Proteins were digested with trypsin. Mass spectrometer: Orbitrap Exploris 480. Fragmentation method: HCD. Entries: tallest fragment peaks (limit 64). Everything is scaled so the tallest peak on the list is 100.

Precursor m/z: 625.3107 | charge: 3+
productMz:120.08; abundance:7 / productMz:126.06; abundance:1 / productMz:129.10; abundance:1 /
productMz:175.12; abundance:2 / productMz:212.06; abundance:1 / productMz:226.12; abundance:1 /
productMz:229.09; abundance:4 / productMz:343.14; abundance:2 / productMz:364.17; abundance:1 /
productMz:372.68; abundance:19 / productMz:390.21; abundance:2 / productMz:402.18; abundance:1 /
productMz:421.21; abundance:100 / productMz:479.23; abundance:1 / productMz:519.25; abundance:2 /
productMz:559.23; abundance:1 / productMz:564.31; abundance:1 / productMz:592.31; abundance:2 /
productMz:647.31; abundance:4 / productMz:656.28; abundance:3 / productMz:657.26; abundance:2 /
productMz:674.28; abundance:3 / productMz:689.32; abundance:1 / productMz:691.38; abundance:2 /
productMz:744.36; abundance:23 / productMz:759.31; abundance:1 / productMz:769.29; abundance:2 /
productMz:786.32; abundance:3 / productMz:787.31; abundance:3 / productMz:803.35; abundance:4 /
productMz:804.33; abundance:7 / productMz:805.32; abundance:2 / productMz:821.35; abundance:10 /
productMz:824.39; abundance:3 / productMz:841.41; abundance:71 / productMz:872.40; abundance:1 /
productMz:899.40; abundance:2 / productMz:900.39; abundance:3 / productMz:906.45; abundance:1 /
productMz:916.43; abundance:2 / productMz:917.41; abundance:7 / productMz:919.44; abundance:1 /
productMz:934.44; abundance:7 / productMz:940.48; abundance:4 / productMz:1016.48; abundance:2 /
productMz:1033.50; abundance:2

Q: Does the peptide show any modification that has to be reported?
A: None to report.

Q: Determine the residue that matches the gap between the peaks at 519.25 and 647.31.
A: Here the gap is 128.06, a match for glutamine (Q) with its residue mass of 128.06.

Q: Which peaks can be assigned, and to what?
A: 120.08 Imm-F; 175.12 y_1; 212.06 b_2-NH3; 226.12 internal PQ; 229.09 b_2; 343.14 b_3; 364.17 y_6-NH3(2+); 372.68 y_6(2+); 390.21 y_3; 421.21 y_7(2+); 479.23 internal PFSF; 519.25 y_4; 592.31 y_10-NH3(2+); 647.31 y_5; 656.28 b_6-H2O; 657.26 b_6-NH3; 674.28 b_6; 691.38 internal PFSFLV; 744.36 y_6; 803.35 b_7-H2O; 804.33 b_7-NH3; 821.35 b_7; 824.39 y_7-NH3; 841.41 y_7; 906.45 a_8; 916.43 b_8-H2O; 917.41 b_8-NH3; 934.44 b_8; 940.48 y_8; 1016.48 b_9-NH3; 1033.50 b_9

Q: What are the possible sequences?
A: NNNPFSFLVPPQESQR [0.99]

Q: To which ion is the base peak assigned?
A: The ion y_7(2+) gives the peak at m/z 421.21; it corresponds to the last 7 residues (PPQESQR), charge 2+.

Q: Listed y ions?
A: y1, y3, y4, y5, y6, y7 and y8.

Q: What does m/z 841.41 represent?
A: Peak at m/z 841.41, assigned y_7: the last 7 residues (PPQESQR), charge 1+.

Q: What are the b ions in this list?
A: b2, b3, b6, b7, b8 and b9.